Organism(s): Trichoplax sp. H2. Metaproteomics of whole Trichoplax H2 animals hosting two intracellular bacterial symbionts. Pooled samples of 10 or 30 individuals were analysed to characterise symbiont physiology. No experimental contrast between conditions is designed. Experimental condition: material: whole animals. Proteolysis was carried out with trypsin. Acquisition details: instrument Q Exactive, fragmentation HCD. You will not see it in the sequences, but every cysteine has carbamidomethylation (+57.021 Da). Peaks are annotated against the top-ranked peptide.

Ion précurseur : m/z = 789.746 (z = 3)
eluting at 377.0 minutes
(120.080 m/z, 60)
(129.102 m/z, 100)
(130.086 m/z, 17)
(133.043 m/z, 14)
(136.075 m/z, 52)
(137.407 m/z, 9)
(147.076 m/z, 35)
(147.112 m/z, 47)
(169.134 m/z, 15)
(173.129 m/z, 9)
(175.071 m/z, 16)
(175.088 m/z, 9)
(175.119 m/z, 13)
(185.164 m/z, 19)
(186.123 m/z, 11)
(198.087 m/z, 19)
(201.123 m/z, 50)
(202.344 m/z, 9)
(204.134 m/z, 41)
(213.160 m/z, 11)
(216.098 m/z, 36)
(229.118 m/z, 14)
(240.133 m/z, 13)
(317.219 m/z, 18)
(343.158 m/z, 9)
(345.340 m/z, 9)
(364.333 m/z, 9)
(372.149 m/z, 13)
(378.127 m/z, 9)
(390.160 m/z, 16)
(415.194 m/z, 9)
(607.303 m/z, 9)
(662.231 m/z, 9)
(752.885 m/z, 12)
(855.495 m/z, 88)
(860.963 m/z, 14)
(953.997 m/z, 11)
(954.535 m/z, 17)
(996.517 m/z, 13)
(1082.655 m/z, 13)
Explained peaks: y1-H2O = 129.10 | y8 = 855.50 | immonium F = 120.08 | immonium Y = 136.08 | internal-VE-CO = 201.12 | y1 = 147.11 | y2 = 204.13 | internal-NT = 216.10 | a2 = 147.08 | internal-VL-CO = 185.16 | internal-NT-H2O = 198.09 | y3 = 317.22 | y1-NH3 = 130.09 | b2 = 175.07 | b4 = 390.16 | internal-VE = 229.12 | y15 2+ = 860.96 | y10 = 1082.66 | b4-H2O = 372.15 | y2-H2O = 186.12 | internal-VL = 213.16 | internal-VEN = 343.16
Interpretation: SSNTASVYFDNVKVPVENVLGK, 0.90
Calculated monoisotopic mass: 2366.2118 Da
Explained intensity: 78%
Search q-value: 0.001